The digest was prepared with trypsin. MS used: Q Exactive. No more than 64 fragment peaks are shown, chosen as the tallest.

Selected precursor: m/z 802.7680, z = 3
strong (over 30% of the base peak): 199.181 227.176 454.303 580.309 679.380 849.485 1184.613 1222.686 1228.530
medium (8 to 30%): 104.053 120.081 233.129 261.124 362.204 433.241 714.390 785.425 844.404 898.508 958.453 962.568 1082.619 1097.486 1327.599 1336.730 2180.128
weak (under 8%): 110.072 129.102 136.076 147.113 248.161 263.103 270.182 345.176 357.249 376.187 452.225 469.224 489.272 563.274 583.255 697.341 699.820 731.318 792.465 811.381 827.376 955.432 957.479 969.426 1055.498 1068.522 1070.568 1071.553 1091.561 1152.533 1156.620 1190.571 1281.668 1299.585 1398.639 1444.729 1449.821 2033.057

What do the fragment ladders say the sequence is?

Precursor (3+) at m/z 802.7680: neutral mass 2405.282 Da.

y series, C-terminal residue first, counted from water plus a proton (19.018):
y1 147.113: +128.095 = K
y2 248.161: +101.048 = T
y3 362.204: +114.043 = N
y4 433.241: +71.037 = A
y5 580.309: +147.068 = F
y6 679.380: +99.071 = V
y7 792.465: +113.085 = L/I
y8 849.485: +57.020 = G
y9 962.568: +113.083 = L/I
y11 1222.686: +260.118 = a gap (could be L/I + M(+15.99), or P + Y, in either order)
y12 1336.730: +114.044 = N
y13 1449.821: +113.091 = L/I
y? 2033.057: +583.236 = an open gap
y? 2180.128: +147.071 = F
Going from the last y ion to the whole peptide (MH+): 226.16 = a gap consistent with L/I + L/I

b series (read from the N-terminus; start 1.007, a proton):
b2 227.176: +226.169 = a gap consistent with L/I + L/I
b4 489.272: +262.096 = a gap (could be D + F, or M + M, in either order)
b? 957.479: +468.207 = an open gap
b? 1070.568: +113.089 = L/I
b? 1184.613: +114.045 = N
b? 1281.668: +97.055 = P
b? 1444.729: +163.061 = Y

The complement of y 2033.057 lies 115.03 from b 489.272: D

Together the steps give {226.169}FD{468.207}LNPYLGLVFANTK, with each open stretch written as its mass. L is written for L/I.

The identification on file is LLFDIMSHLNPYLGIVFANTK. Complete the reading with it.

226.169: LL, 226.168 by calculation
468.207: IMSH, 468.215 by calculation
Total: 2405.282 Da calculated, 2405.282 Da from the precursor.

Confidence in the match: 99%
Explained peaks: 104.053 [immonium M]; 110.072 [immonium H]; 120.081 [immonium F]; 129.102 [y_1-H2O]; 136.076 [immonium Y]; 147.113 [y_1]; 199.181 [a_2]; 227.176 [b_2]; 233.129 [internal-PY-CO]; 248.161 [y_2]; 261.124 [internal-PY]; 263.103 [internal-FD]; 270.182 [internal-GIV]; 345.176 [y_3-NH3]; 362.204 [y_3]; 376.187 [internal-LFD]; 433.241 [y_4]; 452.225 [internal-SHLN]; 469.224 [internal-IMSH]; 489.272 [b_4]; 580.309 [y_5]; 679.380 [y_6]; 785.425 [y_14-NH3++]; 792.465 [y_7]; 849.485 [y_8]; 957.479 [b_8]; 962.568 [y_9]; 1070.568 [b_9]; 1071.553 [b_19-NH3++]; 1156.620 [a_10]; 1184.613 [b_10]; 1222.686 [y_11]; 1281.668 [b_11]; 1336.730 [y_12]; 1444.729 [b_12]; 1449.821 [y_13]; 2033.057 [y_18]; 2180.128 [y_19]